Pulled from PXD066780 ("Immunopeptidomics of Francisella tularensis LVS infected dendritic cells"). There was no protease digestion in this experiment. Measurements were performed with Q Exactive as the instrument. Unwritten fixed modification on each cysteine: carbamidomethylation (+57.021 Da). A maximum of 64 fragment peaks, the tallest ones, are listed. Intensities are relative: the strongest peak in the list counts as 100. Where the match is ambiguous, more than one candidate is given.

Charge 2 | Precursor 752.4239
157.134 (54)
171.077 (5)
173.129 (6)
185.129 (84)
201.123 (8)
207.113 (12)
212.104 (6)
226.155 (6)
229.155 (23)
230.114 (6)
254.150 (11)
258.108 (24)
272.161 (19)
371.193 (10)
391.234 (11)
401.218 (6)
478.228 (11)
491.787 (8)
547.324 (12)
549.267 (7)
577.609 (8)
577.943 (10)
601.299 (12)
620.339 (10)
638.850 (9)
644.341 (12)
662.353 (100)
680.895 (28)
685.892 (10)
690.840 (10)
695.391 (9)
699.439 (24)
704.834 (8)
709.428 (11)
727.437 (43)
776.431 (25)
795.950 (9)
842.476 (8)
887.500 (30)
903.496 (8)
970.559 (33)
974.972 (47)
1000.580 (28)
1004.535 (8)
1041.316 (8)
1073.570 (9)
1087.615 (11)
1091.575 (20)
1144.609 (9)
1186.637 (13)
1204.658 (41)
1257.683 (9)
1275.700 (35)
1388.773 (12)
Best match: IASFKDPKISTSLP, probability 99%
Mods: none
Chemical formula: C69H114N16O21
Theoretical neutral mass: 1502.8344 Da
Explained intensity: 54%
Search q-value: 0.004
Taxon: Mus musculus
Precursor neutral mass: 1502.833 Da
Order taken from the database: I1-A2, F4-K5, P7-K8, T11-S12
Fragment annotation: 157.13 [a(2)]; 173.13 [int IS-CO]; 185.13 [b(2)]; 201.12 [int IS]; 226.16 [int PK]; 229.16 [y(2)]; 254.15 [b(3)-H2O]; 272.16 [b(3)]; 401.22 [b(4)-H2O]; 478.23 [int SFKD]; 491.79 [b(9)-H2O++]; 547.32 [b(5)]; 644.34 [b(6)-H2O]; 662.35 [b(6)]; 685.89 [b(13)-H2O++]; 727.44 [y(7)-H2O]; 887.50 [b(8)]; 1000.58 [b(9)]; 1087.62 [b(10)]; 1257.68 [b(12)-H2O]; 1275.70 [b(12)]; 1388.77 [b(13)]